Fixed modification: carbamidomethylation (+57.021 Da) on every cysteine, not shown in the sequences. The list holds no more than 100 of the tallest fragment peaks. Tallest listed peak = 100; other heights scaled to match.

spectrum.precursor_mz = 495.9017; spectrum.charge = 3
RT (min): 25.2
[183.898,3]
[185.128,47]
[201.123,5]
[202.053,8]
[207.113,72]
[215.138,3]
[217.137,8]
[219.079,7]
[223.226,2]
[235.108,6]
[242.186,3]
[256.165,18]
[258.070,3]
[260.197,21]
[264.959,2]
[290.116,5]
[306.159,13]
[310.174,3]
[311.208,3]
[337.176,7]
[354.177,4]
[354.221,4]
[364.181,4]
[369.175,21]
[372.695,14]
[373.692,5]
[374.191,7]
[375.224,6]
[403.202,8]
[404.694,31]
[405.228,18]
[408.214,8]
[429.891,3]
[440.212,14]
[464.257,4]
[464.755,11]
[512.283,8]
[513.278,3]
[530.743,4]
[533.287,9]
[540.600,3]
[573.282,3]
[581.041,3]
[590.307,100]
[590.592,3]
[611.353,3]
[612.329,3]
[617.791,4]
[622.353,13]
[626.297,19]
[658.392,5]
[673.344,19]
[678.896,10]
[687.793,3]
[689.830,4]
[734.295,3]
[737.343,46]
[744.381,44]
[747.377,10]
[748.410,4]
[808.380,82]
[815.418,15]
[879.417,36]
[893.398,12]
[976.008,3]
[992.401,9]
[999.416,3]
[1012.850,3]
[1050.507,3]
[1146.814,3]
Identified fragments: 207.11: a2 | 260.20: y2 | 626.30: y11²⁺ | 512.28: y4 | 375.22: y3 | 235.11: b2 | 617.79: y11-NH3²⁺ | 748.41: y6 | 1050.51: y9 | 611.35: y5 | 242.19: y2-H2O
Peptide call: SFSNGNMHVHDLK
Chance of being right: 99%
Calculated monoisotopic mass: 1484.6830 Da
Error: +0.2 ppm
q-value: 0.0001
From protein: Endoplasmic reticulum-Golgi intermediate compartment protein (CTHT_0054620, G0SBS5)
Residues: 223-235
Observed mass: 1484.683 Da
Residues the ladder does not order: S1-F2, S3-N4, G5-M7, L12-K13
Probably mixed in: LAAM(ox)GQVMR, charge 2, m/z 496.75; its peaks: 185.13: b2 | 256.17: b3 | 306.16: y2 | 403.20: b4 | 405.23: y3 | 533.29: y4 | 590.31: y5 | 737.34: y6 | 808.38: y7 | 879.42: y8

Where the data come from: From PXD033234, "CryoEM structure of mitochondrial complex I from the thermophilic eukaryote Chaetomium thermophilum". The sample was prepared from Thermochaetoides thermophila. Sample details: material: purified mitochondrial complex I. The peptides come from proteins digested with trypsin. Acquired on Orbitrap Fusion Lumos with HCD.